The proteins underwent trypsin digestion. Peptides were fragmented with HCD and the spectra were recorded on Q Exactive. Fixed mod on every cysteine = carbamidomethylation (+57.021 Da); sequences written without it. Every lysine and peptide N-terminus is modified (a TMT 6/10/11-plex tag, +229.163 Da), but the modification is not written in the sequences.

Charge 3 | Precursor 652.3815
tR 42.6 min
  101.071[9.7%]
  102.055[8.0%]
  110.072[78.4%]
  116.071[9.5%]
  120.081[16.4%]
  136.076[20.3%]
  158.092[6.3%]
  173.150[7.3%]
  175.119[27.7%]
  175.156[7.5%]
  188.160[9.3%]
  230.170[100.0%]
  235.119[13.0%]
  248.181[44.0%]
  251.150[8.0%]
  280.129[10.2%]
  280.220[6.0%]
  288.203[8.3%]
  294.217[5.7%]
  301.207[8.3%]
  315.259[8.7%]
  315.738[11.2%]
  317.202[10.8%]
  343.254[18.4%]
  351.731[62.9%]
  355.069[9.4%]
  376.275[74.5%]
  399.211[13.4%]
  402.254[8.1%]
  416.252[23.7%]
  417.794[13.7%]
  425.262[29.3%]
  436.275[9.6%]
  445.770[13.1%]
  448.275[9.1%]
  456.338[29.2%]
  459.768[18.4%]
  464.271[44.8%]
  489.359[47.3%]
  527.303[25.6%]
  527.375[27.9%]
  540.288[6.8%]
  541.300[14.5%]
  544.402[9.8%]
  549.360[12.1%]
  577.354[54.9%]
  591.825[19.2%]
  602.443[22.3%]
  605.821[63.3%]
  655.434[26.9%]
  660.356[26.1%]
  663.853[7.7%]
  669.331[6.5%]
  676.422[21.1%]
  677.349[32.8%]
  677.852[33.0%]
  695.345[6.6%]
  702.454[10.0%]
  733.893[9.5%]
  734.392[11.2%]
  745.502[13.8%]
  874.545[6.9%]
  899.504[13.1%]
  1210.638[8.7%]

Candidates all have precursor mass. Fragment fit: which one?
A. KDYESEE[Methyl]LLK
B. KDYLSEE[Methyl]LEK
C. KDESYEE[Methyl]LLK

Best fit: C

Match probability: 0.90
Interpreted peaks: 230.170 -> tag ion, 376.275 -> y1, 605.821 -> b6++, 351.731 -> b2++, 489.359 -> y2, 677.852 -> b7++ M+1, 677.349 -> b7++, 416.252 -> b3++, 602.443 -> y3, 136.076 -> Y immonium, 459.768 -> b4++, 541.300 -> b5++, 745.502 -> y4, 734.392 -> b8++ M+1, 702.454 -> b2, 733.893 -> b8++, 1210.638 -> b6, 102.055 -> E immonium, 874.545 -> y5, 294.217 -> b1++